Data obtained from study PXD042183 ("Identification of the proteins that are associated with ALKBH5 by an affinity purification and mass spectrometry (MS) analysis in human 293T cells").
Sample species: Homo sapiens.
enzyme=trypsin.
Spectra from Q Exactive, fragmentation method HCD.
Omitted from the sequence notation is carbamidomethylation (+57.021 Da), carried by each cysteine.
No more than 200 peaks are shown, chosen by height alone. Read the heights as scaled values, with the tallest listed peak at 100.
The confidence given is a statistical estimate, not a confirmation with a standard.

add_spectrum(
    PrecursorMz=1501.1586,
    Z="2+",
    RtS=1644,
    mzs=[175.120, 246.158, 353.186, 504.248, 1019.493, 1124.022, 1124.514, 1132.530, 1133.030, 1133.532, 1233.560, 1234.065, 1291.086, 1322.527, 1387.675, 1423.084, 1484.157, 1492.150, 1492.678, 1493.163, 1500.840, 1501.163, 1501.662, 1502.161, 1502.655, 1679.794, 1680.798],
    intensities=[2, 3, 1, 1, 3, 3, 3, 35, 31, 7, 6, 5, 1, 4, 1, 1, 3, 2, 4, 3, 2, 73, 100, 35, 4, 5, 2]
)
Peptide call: YQEDSDPERSDYEEQQLQKEEEAR
Match confidence: highly likely
Precursor mass error: +5.6 ppm
Protein match: RNA demethylase ALKBH5 (ALKBH5, Q6P6C2)
Protein's organism: Homo sapiens
Observed mass: 3000.303 Da
Stretches of unproven order: Y1-E3, S5-D6, P7-E8, R9-D11, Y12-E13, E14-E20
Matched peaks: y(1) at 175.120 | y(2) at 246.158 | y(4) at 504.248 | y(16)++ at 1019.493 | y(18)-NH3++ at 1124.022 | y(18)-NH3++ isotope at 1124.514 | y(18)++ at 1132.530 | y(18)++ isotope at 1133.030 | y(18)++ 2nd isotope at 1133.532 | y(20)++ at 1233.560 | y(20)++ isotope at 1234.065 | y(21)++ at 1291.086 | b(11) at 1322.527 | y(11) at 1387.675 | prec-H2O++ at 1492.150 | prec++ at 1501.163 | prec++ isotope at 1501.662 | prec++ 2nd isotope at 1502.161 | prec++ 3rd isotope at 1502.655 | y(13) at 1679.794 | y(13) isotope at 1680.798